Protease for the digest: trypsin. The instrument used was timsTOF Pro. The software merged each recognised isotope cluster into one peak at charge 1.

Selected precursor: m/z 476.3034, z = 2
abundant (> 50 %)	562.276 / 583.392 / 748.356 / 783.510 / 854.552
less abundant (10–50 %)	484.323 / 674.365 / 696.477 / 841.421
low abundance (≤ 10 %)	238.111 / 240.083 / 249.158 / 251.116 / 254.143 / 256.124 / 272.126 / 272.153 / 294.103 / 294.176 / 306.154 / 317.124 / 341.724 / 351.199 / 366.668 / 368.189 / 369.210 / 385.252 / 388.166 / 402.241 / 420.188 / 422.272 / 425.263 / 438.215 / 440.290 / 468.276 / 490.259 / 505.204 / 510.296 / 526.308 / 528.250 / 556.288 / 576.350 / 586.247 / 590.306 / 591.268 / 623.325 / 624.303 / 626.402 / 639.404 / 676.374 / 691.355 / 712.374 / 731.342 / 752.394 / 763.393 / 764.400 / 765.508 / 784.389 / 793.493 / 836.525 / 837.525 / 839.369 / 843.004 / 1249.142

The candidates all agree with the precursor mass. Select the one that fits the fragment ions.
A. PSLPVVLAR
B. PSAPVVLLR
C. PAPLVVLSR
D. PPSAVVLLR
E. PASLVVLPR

Option: E; peptide: PASLVVLPR.

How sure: confident
Interpreted peaks: 256.124 = b3 | 351.199 = b4-H2O | 369.210 = b4 | 385.252 = y3 | 468.276 = b5 | 484.323 = y4 | 583.392 = y5 | 696.477 = y6 | 765.508 = y7-H2O | 783.510 = y7 | 836.525 = y8-H2O | 837.525 = y8-NH3 | 854.552 = y8